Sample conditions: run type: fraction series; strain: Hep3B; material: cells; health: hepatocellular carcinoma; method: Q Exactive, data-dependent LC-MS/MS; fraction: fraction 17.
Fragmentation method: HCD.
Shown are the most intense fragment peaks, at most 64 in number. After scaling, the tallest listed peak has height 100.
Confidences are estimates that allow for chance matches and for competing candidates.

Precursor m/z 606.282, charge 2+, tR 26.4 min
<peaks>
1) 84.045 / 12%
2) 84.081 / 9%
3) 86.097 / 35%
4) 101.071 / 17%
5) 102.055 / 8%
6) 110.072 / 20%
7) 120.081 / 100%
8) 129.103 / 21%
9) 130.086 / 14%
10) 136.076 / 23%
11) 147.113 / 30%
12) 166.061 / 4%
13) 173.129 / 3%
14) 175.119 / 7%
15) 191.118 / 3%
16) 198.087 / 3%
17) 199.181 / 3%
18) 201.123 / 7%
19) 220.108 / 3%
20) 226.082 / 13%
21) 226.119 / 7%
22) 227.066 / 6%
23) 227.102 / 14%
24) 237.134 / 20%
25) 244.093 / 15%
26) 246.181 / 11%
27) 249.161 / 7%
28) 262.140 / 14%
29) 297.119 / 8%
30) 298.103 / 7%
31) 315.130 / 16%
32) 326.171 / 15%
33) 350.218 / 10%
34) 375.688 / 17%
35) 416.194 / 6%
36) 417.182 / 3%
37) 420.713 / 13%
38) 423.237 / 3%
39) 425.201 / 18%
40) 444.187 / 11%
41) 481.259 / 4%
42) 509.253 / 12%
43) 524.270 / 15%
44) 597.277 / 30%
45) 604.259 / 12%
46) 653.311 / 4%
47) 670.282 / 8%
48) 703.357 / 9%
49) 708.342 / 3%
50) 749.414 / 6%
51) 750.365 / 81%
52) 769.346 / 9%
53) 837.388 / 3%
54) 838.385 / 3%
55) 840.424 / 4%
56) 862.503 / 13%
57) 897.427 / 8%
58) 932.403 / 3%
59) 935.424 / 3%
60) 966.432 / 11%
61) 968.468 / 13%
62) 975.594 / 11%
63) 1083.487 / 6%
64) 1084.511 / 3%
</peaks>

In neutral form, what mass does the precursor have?
1210.549 Da, which is the difference m/z − 1.00728 multiplied by 2.

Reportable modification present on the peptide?
No modification to report.

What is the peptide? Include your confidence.
1. QDAFPEVYDK (prob. 0.99)

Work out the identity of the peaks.
84.045 = imm(E-H2O) | 84.081 = imm(K-NH3) | 101.071 = a(1) | 102.055 = imm(E) | 120.081 = imm(F) | 129.103 = y(1)-H2O | 130.086 = y(1)-NH3 | 136.076 = imm(Y) | 147.113 = y(1) | 226.082 = b(2)-H2O | 227.066 = b(2)-NH3 | 227.102 = int. PE | 244.093 = b(2) | 262.140 = y(2) | 297.119 = b(3)-H2O | 298.103 = b(3)-NH3 | 315.130 = b(3) | 326.171 = int. PEV | 375.688 = y(6)++ | 425.201 = y(3) | 444.187 = b(4)-H2O | 524.270 = y(4) | 597.277 = precursor-H2O++ | 604.259 = int. PEVYD | 653.311 = y(5) | 670.282 = b(6)-H2O | 750.365 = y(6) | 769.346 = b(7)-H2O | 897.427 = y(7) | 932.403 = b(8)-H2O | 968.468 = y(8) | 1083.487 = y(9)